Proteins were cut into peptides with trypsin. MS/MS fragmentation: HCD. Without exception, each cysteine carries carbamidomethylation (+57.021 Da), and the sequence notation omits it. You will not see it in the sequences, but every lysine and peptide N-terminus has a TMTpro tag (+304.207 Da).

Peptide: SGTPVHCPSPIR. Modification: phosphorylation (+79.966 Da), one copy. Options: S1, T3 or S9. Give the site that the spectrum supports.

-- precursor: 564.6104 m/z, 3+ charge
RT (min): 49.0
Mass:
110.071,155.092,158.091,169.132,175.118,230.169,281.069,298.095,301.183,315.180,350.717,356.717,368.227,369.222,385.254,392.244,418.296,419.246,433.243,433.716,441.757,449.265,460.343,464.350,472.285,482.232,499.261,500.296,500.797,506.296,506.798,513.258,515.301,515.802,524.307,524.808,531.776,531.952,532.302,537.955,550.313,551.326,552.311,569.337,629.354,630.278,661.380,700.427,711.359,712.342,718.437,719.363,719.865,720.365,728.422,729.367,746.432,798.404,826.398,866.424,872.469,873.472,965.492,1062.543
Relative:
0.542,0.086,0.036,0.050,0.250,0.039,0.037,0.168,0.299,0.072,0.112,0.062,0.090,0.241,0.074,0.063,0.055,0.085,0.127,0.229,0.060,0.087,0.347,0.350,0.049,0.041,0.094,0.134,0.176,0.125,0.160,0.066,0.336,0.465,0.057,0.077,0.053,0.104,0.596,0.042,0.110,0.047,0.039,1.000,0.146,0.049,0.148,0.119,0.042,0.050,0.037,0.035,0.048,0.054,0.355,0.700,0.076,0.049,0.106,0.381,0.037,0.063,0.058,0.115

Localization to T3 is in line with b1 at 392.244 and b2 at 449.265; localization to S1 is not. T3 fits y5 at 569.337, y6 at 729.367 and y7 at 866.424; the alternative, S9, fails to. Site = T3; peptide = SGT(+79.97)PVHCPSPIR.

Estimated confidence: 99%
Assigned peaks:
* 110.071 = imm H
* 158.091 = y1-NH3
* 175.118 = y1
* 298.095 = internal HC
* 368.227 = y3-NH3
* 385.254 = y3
* 392.244 = b1
* 433.243 = b6-H3PO4++
* 433.716 = y7++
* 449.265 = b2
* 472.285 = y4
* 482.232 = b6++
* 513.258 = b7-H3PO4++
* 531.776 = y9++
* 531.952 = prec-H3PO4+++
* 532.302 = b3-H3PO4
* 551.326 = y5-H2O
* 552.311 = y5-NH3
* 569.337 = y5
* 629.354 = b4-H3PO4
* 630.278 = b3
* 711.359 = y6-H2O
* 712.342 = y6-NH3
* 728.422 = b5-H3PO4
* 729.367 = y6
* 798.404 = a5
* 826.398 = b5
* 866.424 = y7
* 965.492 = y8
* 1062.543 = y9